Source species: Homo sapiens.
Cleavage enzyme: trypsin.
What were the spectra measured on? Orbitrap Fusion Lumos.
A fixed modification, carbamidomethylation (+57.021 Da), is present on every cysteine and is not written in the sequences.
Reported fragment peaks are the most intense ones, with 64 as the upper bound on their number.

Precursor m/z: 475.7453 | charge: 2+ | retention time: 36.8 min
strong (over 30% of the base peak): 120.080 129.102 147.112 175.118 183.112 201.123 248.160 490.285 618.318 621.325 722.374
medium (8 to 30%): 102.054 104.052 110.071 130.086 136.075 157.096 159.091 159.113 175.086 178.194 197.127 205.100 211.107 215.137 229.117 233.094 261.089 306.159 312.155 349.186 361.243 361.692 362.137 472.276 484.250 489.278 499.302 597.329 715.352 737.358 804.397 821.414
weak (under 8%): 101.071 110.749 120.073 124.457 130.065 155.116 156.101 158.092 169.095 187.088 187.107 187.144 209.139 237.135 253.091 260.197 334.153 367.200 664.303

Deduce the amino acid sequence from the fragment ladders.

With m/z 475.7453 and charge 2+, the precursor has a neutral mass of 949.476 Da.

y fragments, read from the C-terminus, starting with one water and one proton (19.018):
y1 147.112: +128.094 = K
y2 248.160: +101.048 = T
y3 361.243: +113.083 = L/I
y4 490.285: +129.042 = E
y5 621.325: +131.040 = M
y6 722.374: +101.049 = T
From the last y ion up to MH+: 228.11 = a gap that may be D + L/I, or E + V, or M + P (this step gives no order)

Putting the steps together: [gap 228.11]TMELTK. This is not a full sequence. Mass does not tell L from I, so L stands for either.

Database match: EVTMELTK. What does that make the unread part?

228.11: EV, 228.111 by calculation
The whole peptide comes to 949.479 Da, against 949.476 measured.

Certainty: secure
Fragment ions: 102.054 (a1), 104.052 (imm(M)), 129.102 (y1-H2O), 130.086 (y1-NH3), 147.112 (y1), 187.144 (internal-LT-CO), 197.127 (internal-LT-H2O), 201.123 (a2), 205.100 (internal-TM-CO), 211.107 (b2-H2O), 215.137 (internal-LT), 229.117 (b2), 233.094 (internal-TM), 237.135 (y4-NH3++), 248.160 (y2), 261.089 (internal-ME), 312.155 (b3-H2O), 361.243 (y3), 361.692 (y6++), 362.137 (internal-TME), 472.276 (y4-H2O), 490.285 (y4), 621.325 (y5), 722.374 (y6)